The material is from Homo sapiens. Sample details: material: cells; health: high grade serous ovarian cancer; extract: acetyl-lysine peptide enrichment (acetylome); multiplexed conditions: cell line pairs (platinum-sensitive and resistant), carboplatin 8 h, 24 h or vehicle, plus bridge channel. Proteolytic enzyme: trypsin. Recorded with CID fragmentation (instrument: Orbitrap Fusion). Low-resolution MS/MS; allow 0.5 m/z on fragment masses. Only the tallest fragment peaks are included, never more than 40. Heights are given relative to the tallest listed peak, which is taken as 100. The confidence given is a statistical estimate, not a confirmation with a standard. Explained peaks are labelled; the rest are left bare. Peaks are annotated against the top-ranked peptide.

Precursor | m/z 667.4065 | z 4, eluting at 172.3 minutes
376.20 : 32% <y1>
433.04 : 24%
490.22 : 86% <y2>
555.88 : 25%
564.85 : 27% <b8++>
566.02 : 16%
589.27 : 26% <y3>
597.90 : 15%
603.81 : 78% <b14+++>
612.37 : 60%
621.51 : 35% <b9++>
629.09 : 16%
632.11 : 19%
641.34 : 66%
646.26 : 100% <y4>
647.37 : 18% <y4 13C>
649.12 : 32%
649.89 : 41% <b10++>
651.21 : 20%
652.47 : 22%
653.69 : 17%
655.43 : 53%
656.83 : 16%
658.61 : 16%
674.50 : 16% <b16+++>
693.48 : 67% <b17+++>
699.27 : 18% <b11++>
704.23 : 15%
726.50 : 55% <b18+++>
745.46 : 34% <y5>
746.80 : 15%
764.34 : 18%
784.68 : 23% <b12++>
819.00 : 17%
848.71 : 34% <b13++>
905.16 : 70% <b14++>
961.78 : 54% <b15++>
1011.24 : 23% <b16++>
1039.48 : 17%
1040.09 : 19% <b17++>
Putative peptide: [TMT6plex]-EHALLAYTLGVK[Acetyl]QLIVGVNK[TMT6plex]
Probability correct: 0.99
Other candidates: none found
Matched intensity: 63%; Backbone bonds with an ion: 12 of 19; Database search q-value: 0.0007; Measured neutral mass: 2665.597 Da